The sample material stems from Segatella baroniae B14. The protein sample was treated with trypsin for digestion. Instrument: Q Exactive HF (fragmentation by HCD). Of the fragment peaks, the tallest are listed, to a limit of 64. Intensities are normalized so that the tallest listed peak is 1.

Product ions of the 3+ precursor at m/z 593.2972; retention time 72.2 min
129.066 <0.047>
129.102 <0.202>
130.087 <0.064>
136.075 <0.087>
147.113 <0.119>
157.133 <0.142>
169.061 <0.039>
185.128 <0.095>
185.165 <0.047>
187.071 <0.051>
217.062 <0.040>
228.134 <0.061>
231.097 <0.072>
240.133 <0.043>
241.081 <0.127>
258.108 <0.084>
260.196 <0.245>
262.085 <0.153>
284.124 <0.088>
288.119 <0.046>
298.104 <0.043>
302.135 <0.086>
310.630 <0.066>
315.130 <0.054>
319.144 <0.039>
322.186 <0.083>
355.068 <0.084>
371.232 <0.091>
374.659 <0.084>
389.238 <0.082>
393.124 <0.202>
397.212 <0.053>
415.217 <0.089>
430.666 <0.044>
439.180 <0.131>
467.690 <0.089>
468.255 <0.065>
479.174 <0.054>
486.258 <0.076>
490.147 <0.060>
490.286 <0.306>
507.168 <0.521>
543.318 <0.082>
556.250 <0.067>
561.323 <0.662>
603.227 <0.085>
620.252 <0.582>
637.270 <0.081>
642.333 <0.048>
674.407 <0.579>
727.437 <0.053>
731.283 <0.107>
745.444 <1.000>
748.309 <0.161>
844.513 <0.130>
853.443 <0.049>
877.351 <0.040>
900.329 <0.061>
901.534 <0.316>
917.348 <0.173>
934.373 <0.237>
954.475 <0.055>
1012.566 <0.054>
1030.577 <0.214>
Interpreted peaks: {"147.113": "y1", "260.196": "y2", "389.238": "y3", "490.286": "y4", "561.323": "y5", "674.407": "y6", "745.444": "y7", "844.513": "y8", "901.534": "y9", "1030.577": "y10", "262.085": "b2", "393.124": "b3", "507.168": "b4", "620.252": "b5", "748.309": "b6", "877.351": "b7", "934.373": "b8", "129.102": "y1-H2O", "130.087": "y1-NH3", "371.232": "y3-H2O", "543.318": "y5-H2O", "727.437": "y7-H2O", "1012.566": "y10-H2O", "556.250": "b5-CH4SO", "603.227": "b5-NH3", "731.283": "b6-NH3", "917.348": "b8-NH3", "479.174": "a4", "157.133": "AL-CO internal", "169.061": "EG-H2O internal", "185.128": "AL internal", "187.071": "EG internal", "228.134": "NL internal", "231.097": "TE internal", "258.108": "QE internal", "284.124": "ATE-H2O internal", "302.135": "ATE internal", "315.130": "QEG internal", "415.217": "LATE internal"}
Matches:
#1 M[Oxidation]NMNLQEGVALATELK | near certain
Modifications: oxidation on M1; Precursor mass error: -2.9 ppm; Matched intensity: 82%; Taxon: Segatella baroniae; Precursor neutral mass: 1776.870 Da